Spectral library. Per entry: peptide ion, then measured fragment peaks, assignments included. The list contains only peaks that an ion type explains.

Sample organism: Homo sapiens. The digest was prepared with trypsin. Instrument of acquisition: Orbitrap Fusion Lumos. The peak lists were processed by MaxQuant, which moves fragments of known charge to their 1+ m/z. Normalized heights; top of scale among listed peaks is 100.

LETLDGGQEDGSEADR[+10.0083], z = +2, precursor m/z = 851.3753
185.13	6 <y1>
215.14	20 <a2>
231.10	3 <int(ET)>
243.13	24 <b2>
300.15	4 <y2>
326.17	14 <b3-18>
330.17	13 <int(TLD)>
344.18	21 <b3>
371.19	5 <y3>
500.24	3 <y4>
554.28	4 <b5-18>
587.27	4 <y5>
611.30	3 <b6-18>
644.29	25 <y6>
679.79	6 <y13^2>
759.32	17 <y7>
888.36	30 <y8>
1016.42	17 <y9>
1073.44	22 <y10>
1113.44	4 <y11-17>
1130.46	84 <y11>
1228.46	5 <y12-17>
1245.49	100 <y12>
1358.57	22 <y13>
1441.61	11 <y14-18>
1459.62	42 <y14>
Assignment confidence: 99%

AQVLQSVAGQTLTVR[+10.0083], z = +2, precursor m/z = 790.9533
183.08	5 <b2-17>
185.13	8 <y1>
200.10	38 <b2>
242.15	6 <int(LQ)>
299.17	52 <b3>
341.22	6 <int(QVL)>
385.24	8 <y3>
412.26	12 <b4>
512.32	3 <a5>
540.31	4 <b5>
599.37	6 <y5>
784.46	52 <y7>
855.49	100 <y8>
954.56	36 <y9>
1041.59	100 <y10>
1152.63	7 <y11-17>
1169.65	81 <y11>
1282.73	52 <y12>
1381.80	11 <y13>
Assignment confidence: 99%

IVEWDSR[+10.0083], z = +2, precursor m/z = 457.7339
159.09	4 <Imm-W>
185.13	4 <y1>
185.17	46 <a2>
213.16	20 <b2>
229.12	3 <int(VE)>
272.16	30 <y2>
387.19	6 <y3>
573.27	21 <y4>
684.30	9 <y5-18>
702.31	100 <y5>
801.38	37 <y6>
Assignment confidence: 99%